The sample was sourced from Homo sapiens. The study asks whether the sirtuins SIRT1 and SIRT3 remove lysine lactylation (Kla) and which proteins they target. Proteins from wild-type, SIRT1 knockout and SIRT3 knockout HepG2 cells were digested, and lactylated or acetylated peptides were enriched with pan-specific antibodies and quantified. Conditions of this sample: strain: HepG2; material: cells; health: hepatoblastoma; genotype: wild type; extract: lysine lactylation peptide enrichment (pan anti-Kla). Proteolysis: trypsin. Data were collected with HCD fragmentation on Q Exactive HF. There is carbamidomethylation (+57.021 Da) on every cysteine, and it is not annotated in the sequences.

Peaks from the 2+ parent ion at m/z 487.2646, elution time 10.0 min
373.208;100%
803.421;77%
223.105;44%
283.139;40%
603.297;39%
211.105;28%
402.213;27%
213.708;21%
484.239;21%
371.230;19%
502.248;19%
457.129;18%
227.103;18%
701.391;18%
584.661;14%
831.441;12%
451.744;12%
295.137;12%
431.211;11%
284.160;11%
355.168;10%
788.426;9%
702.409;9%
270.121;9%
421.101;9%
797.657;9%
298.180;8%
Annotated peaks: {"373.208": "y3 +PEK", "502.248": "y4 +E", "603.297": "y5 +T", "803.421": "y6 +K(lac)", "402.213": "y6^2+", "451.744": "y7^2+ +V", "371.230": "b3 +AVK(lac)", "484.239": "y4-H2O", "227.103": "int(EP)", "431.211": "int(K(lac)TE)"}
Possible sequences:
1. AVK(lac)TEPEK - 0.75
2. another sequence or form - 0.25